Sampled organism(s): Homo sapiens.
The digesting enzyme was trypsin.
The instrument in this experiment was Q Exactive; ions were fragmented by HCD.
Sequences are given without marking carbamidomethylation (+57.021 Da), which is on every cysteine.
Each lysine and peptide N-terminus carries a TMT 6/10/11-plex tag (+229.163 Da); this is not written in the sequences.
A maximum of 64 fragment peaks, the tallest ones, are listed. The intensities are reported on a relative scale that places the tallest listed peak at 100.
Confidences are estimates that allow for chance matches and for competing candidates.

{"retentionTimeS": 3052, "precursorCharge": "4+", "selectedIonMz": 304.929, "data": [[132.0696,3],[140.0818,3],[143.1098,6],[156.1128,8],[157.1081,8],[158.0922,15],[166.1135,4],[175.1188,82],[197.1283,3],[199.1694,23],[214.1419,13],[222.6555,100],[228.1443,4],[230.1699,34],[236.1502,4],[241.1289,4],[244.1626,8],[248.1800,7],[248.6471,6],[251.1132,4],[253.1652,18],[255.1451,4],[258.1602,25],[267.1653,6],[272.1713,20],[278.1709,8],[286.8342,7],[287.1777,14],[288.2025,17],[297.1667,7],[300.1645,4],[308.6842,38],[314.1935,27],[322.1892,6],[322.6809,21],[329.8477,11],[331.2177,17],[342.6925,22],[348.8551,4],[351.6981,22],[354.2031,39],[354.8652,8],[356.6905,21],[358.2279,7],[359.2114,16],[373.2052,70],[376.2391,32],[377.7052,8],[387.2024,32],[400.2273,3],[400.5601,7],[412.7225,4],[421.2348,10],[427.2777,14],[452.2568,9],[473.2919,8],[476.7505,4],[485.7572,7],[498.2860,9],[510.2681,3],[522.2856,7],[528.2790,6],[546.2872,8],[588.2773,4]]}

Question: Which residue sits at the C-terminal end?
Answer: Arginine, i.e. R.

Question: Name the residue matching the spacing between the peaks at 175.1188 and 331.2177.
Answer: The spacing comes out at 156.0989. That corresponds to arginine (R), residue mass 156.1011.

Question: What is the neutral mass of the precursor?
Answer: Using (m/z − 1.00728) × 4, the mass is 1215.687 Da.

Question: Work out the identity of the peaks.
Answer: y3++ at 222.6555; y1 at 175.1188; tag ion at 230.1699; b4++ at 387.2024; y2-NH3 at 314.1935; b2++ at 258.1602; y5-H2O++ at 342.6925; y5++ at 351.6981; b3++ at 322.6809; y2 at 331.2177; b1 at 359.2114; y1-NH3 at 158.0922; y4++ at 287.1777; y3-NH3 at 427.2777; y3-NH3++ at 214.1419; y6-NH3++ at 421.2348; b2-NH3 at 498.2860; y1-H2O at 157.1081; y4-H2O++ at 278.1709; y6+++ at 286.8342; internal REEL at 528.2790; y2++ at 166.1135

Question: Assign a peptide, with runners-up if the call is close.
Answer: EREELRR
Probability: 90%
Other possibilities: EREERLR, 5%
Different peptides fit this precursor.

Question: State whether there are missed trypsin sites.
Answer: Total missed: 2 (after R2 and R6).

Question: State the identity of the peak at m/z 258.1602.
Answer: m/z 258.1602, ion b2++, the first 2 residues (ER), charge 2+.

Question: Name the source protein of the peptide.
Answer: Scaffold attachment factor B1 (SAFB, Q15424), residues 690 to 696 (not unique: other genes encoding it, 2).

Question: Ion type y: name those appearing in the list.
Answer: y1, y2, y3, y4, y5 and y6.